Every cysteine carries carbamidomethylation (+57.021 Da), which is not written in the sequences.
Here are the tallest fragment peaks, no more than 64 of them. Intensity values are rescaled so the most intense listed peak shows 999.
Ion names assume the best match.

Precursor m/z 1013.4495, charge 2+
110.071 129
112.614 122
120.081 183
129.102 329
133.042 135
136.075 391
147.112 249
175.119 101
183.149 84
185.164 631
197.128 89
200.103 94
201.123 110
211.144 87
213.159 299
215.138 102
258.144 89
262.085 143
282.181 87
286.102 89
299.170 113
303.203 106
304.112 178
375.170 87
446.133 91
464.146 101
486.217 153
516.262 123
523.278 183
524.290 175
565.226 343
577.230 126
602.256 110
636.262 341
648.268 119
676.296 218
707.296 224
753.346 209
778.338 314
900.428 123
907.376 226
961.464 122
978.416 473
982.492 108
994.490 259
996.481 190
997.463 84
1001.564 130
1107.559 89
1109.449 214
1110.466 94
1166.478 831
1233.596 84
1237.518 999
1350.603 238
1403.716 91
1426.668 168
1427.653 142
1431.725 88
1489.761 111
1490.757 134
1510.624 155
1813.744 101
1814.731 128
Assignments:
129.102	y1-H2O
133.042	imm(C(cam))
147.112	y1
185.164	a2
201.123	int. IS
213.159	b2
258.144	y2-H2O
262.085	int. TC
282.181	b3-H2O
286.102	int. SDT-H2O
304.112	int. SDT
375.170	int. TCI
464.146	int. SDTC
516.262	b5
565.226	y4
636.262	y5
676.296	b6
707.296	y6
778.338	y7
907.376	y8
978.416	y9
1109.449	y10
1166.478	y11
1237.518	y12
1350.603	y13
1510.624	y14
1813.744	y17
Interpretation: VISDTCIAGMAEAAACEEK (near certain)
Mods: only the fixed ones
Calculated monoisotopic mass: 2024.8853 Da
Cleavages seen: 13 of 18
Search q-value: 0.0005
Measured neutral mass: 2024.884 Da

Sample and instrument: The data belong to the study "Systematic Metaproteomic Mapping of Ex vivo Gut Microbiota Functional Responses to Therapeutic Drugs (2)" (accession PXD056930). Proteins were proteolysed with trypsin. Instrument: Orbitrap Exploris 480 (fragmentation by HCD).